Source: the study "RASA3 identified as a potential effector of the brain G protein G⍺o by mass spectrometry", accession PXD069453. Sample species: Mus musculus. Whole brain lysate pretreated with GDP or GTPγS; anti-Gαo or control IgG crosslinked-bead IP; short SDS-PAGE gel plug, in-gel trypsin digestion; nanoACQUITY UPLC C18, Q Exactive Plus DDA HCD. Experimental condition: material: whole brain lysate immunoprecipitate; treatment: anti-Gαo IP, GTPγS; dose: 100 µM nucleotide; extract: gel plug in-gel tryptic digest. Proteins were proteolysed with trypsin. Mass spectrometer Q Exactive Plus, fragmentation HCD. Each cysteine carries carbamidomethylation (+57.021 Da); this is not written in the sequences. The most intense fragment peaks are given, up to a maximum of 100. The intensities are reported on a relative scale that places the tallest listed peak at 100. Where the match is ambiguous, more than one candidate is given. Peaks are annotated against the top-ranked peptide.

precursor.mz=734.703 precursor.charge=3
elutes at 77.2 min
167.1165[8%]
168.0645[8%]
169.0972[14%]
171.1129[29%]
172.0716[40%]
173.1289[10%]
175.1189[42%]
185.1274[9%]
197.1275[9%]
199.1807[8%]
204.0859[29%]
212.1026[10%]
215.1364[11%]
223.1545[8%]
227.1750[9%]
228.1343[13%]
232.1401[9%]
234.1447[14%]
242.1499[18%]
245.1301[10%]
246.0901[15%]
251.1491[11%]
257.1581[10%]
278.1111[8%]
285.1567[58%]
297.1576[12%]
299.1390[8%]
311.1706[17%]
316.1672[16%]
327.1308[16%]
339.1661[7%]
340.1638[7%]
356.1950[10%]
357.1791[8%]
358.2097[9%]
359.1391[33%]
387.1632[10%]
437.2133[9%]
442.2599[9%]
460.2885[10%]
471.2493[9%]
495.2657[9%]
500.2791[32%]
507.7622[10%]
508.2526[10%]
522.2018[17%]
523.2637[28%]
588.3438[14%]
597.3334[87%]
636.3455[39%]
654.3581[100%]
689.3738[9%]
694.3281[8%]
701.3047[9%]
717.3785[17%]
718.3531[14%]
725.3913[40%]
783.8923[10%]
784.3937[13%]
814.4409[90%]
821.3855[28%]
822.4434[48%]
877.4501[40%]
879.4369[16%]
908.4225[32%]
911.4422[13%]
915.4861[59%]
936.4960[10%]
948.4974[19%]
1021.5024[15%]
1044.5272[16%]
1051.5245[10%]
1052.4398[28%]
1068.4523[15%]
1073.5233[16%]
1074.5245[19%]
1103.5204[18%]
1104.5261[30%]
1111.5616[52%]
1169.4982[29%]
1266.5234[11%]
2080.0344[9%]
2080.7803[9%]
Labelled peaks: 175.1189 -> y1, 232.1401 -> y2, 242.1499 -> int(GLA), 297.1576 -> b4-H2O, 495.2657 -> a6, 500.2791 -> y5-NH3, 523.2637 -> b6, 588.3438 -> y6, 636.3455 -> b7, 717.3785 -> y7, 814.4409 -> y8, 915.4861 -> y9, 1021.5024 -> b11, 1044.5272 -> y10
Assignment: GSGLAHLPSSNHETPEATLAGR
Estimated confidence: 90%
Cleavages seen: 10 of 21
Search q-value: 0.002
Source protein: Centrosomal protein of 170 kDa protein B (Cep170b, Q80U49)
Precursor neutral mass: 2201.087 Da